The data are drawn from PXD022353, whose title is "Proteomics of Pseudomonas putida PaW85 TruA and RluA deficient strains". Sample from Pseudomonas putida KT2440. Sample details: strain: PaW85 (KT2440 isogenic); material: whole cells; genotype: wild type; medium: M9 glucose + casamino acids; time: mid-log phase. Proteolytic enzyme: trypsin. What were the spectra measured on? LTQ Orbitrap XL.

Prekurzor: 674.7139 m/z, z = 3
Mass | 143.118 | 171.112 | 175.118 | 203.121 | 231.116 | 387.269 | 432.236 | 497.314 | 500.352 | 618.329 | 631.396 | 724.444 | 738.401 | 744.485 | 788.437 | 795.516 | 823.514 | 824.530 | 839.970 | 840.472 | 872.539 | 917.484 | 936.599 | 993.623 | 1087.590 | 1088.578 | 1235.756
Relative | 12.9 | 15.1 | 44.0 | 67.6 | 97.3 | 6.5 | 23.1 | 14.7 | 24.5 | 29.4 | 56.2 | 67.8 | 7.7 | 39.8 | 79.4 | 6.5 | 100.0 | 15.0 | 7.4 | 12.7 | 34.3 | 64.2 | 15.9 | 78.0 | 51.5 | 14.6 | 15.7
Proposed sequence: MVIPVGPAGEAQQLMLIVR
Probability correct: 90%
PTMs: none | Calculated mass: 2021.1166 Da | From protein: Protein-L-isoaspartate O-methyltransferase (pcm, Q88MF0) | Protein positions: 170-188 | Organism: Pseudomonas putida | Neutral mass: 2021.120 Da
Fragment ions: 231.116 b2; 203.121 a2; 631.396 y5; 175.118 y1; 744.485 y6; 872.539 y7; 500.352 y4; 840.472 y16++ M+1; 839.970 y16++; 387.269 y3
Probable second peptide in the scan: RLGVIGAGVIGLELGSVWAR (3+, m/z 675.07): 432.236 y3; 724.444 b8; 788.437 y7; 823.514 b9; 917.484 y8; 936.599 b10; 993.623 b11; 1087.590 y10